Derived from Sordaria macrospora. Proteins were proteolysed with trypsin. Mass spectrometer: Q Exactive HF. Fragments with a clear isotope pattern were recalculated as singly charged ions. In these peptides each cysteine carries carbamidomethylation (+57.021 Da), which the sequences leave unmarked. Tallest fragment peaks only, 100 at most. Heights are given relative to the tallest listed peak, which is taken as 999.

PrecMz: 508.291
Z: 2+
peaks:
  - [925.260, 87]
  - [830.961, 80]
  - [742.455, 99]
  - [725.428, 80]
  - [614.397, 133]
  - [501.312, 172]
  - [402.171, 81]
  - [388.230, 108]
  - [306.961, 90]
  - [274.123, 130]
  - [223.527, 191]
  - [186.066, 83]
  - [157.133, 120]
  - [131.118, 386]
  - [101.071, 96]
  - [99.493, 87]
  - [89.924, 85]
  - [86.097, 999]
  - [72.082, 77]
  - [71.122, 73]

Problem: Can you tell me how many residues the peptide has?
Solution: It contains 8 residues.

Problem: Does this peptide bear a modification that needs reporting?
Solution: No, none to report.

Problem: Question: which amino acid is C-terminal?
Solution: Arginine, i.e. R.

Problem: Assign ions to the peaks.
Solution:
m/z 86.097: Imm-L/I
m/z 501.312: y4
m/z 614.397: y5
m/z 274.123: b2
m/z 388.230: y3
m/z 742.455: y6
m/z 101.071: Imm-Q
m/z 725.428: y6-NH3
m/z 72.082: Imm-V

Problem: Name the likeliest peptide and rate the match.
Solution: LCQLIVNR
Estimated confidence: 99%

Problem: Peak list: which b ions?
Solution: b2.